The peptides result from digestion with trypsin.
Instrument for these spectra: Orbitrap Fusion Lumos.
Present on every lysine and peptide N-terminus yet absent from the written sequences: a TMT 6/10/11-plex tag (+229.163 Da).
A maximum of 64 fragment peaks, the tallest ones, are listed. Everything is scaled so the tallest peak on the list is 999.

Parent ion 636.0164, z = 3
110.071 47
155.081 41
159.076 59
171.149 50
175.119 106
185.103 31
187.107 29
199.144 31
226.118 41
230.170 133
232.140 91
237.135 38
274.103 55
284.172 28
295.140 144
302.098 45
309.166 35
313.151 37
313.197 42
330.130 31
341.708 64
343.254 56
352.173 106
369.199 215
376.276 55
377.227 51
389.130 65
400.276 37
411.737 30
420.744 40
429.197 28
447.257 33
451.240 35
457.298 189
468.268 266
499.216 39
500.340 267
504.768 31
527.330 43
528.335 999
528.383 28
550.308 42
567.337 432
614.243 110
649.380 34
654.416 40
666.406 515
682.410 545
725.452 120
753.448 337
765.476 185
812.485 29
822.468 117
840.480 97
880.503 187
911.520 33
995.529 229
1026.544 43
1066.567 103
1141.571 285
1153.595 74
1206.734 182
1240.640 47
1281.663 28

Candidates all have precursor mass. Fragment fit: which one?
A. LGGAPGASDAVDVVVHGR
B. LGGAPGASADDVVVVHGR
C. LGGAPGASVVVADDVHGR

B, LGGAPGASADDVVVVHGR.

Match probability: 0.99
Annotated peaks:
110.071  H immonium
155.081  int(PG)
159.076  int(AS)
171.149  int(VV-CO)
175.119  y(1)
185.103  y(3)(2+)
199.144  int(VV)
226.118  int(GAP)
230.170  whole tag
232.140  y(2)
237.135  int(VH)
274.103  int(SAD)
284.172  y(5)(2+)
302.098  int(ADD)
313.151  int(PGAS)
330.130  int(DDV)
343.254  b(1)
352.173  y(3)-NH3
369.199  y(3)
389.130  int(SADD)
400.276  b(2)
429.197  int(DDVV)
451.240  y(4)-NH3
457.298  b(3)
468.268  y(4)
499.216  int(PGASAD)
500.340  a(4)
528.335  b(4)
550.308  y(5)-NH3
567.337  y(5)
649.380  y(6)-NH3
654.416  a(6)
666.406  y(6)
682.410  b(6)
725.452  a(7)
753.448  b(7)
765.476  y(7)
812.485  a(8)
822.468  b(8)-H2O
840.480  b(8)
880.503  y(8)
911.520  b(9)
995.529  y(9)
1026.544  b(10)
1066.567  y(10)
1141.571  b(11)
1153.595  y(11)
1240.640  b(12)
1281.663  y(13)